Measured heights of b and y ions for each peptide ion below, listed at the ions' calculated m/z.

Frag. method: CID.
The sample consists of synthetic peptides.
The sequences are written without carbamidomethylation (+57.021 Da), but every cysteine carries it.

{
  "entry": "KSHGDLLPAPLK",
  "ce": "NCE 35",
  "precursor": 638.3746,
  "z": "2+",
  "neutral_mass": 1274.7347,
  "productMz": [216.134, 260.197, 353.193, 357.250, 376.208, 376.257, 410.215, 424.735, 428.287, 460.253, 462.282, 508.780, 525.242, 525.340, 530.811, 565.322, 574.327, 751.410, 751.508, 848.462, 866.535, 919.500, 923.556, 1016.552, 1060.615, 1129.636, 1147.647],
  "y": [3, 7, 6, 40, 1, 1, 4, 3, 7, 5, 1, 14, 62, 62, 100, 29, 90, 59, 59, 4, 10, 48, 40, 8, 16, 20, 21],
  "ann": ["b2", "y2", "b3", "y3", "b7^2+", "y7^2+", "b4", "b8^2+", "y4", "b9^2+", "y9^2+", "b10^2+", "b5", "y5", "y10^2+", "b11^2+", "y11^2+", "b7", "y7", "b8", "y8", "b9", "y9", "b10", "y10", "b11", "y11"]
}

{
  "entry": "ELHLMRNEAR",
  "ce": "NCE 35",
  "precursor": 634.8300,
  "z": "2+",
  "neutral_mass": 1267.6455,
  "productMz": [243.134, 246.156, 312.662, 323.175, 375.199, 390.713, 445.237, 489.242, 493.277, 512.256, 547.774, 570.309, 624.317, 645.343, 776.383, 780.419, 889.467, 894.461, 1023.504, 1026.526, 1094.541, 1139.610],
  "y": [71, 25, 9, 12, 100, 24, 28, 36, 37, 82, 69, 85, 73, 40, 26, 50, 13, 32, 53, 36, 55, 46],
  "ann": ["b2", "y2", "b5^2+", "y5^2+", "y3", "b6^2+", "y7^2+", "y4", "b4", "b8^2+", "b9^2+", "y9^2+", "b5", "y5", "y6", "b6", "y7", "b7", "b8", "y8", "b9", "y9"]
}

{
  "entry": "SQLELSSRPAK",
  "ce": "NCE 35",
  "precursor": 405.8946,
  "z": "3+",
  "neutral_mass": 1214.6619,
  "productMz": [147.113, 158.105, 216.098, 218.150, 236.156, 279.672, 315.203, 323.188, 329.182, 379.730, 444.251, 451.241, 458.225, 471.304, 499.767, 500.793, 535.285, 558.336, 564.822, 571.309, 645.368, 658.341, 745.373, 758.452, 887.495, 901.474, 1000.579],
  "y": [1, 1, 15, 1, 1, 1, 1, 1, 2, 5, 8, 1, 1, 1, 1, 100, 1, 1, 1, 1, 1, 1, 1, 1, 1, 1, 1],
  "ann": ["y1", "y3^2+", "b2", "y2", "y4^2+", "y5^2+", "y3", "y6^2+", "b3", "y7^2+", "y8^2+", "b8^2+", "b4", "y4", "b9^2+", "y9^2+", "b10^2+", "y5", "y10^2+", "b5", "y6", "b6", "b7", "y7", "y8", "b8", "y9"]
}

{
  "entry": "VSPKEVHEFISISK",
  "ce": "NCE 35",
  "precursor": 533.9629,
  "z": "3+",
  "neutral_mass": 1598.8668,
  "productMz": [187.108, 234.145, 271.153, 274.176, 284.160, 347.229, 347.710, 389.216, 412.232, 412.255, 434.261, 453.738, 480.761, 527.272, 530.295, 541.298, 547.345, 583.814, 594.817, 627.330, 640.366, 658.864, 683.872, 694.413, 707.390, 727.388, 750.906, 777.425, 823.456, 906.468, 960.515, 1059.583, 1166.620, 1188.626, 1253.652, 1316.721],
  "y": [6, 3, 1, 1, 1, 1, 1, 5, 1, 1, 8, 7, 12, 2, 3, 5, 5, 2, 4, 1, 2, 6, 1, 15, 100, 4, 10, 2, 23, 1, 1, 1, 1, 1, 1, 1],
  "ann": ["b2", "y2", "b5^2+", "y5^2+", "b3", "y3", "y6^2+", "b7^2+", "y7^2+", "b4", "y4", "b8^2+", "y8^2+", "b9^2+", "y9^2+", "b5", "y5", "b10^2+", "y10^2+", "b11^2+", "b6", "y11^2+", "b12^2+", "y6", "y12^2+", "b13^2+", "y13^2+", "b7", "y7", "b8", "y8", "y9", "b10", "y10", "b11", "y11"]
}

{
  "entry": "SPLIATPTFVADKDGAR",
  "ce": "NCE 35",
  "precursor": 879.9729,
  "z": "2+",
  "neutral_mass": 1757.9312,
  "productMz": [298.176, 303.178, 411.260, 416.220, 418.204, 482.297, 540.278, 546.299, 583.345, 588.804, 639.328, 661.326, 671.374, 674.846, 680.398, 731.388, 732.363, 757.398, 781.445, 787.930, 792.917, 831.432, 836.457, 928.514, 978.500, 1027.582, 1079.548, 1098.619, 1176.601, 1213.646, 1277.648, 1341.741, 1348.686, 1456.768, 1461.770, 1513.790, 1574.854, 1584.827, 1671.906],
  "y": [7, 6, 8, 1, 3, 8, 1, 13, 14, 7, 8, 4, 2, 8, 2, 12, 9, 1, 2, 10, 2, 23, 6, 15, 5, 3, 5, 2, 100, 3, 38, 1, 35, 10, 3, 1, 1, 2, 1],
  "ann": ["b3", "y3", "b4", "y8^2+", "y4", "b5", "y10^2+", "y5", "b6", "y11^2+", "y12^2+", "y6", "b13^2+", "y13^2+", "b7", "y14^2+", "y7", "b15^2+", "b8", "y15^2+", "b16^2+", "y8", "y16^2+", "b9", "y9", "b10", "y10", "b11", "y11", "b12", "y12", "b13", "y13", "b14", "y14", "b15", "y15", "b16", "y16"]
}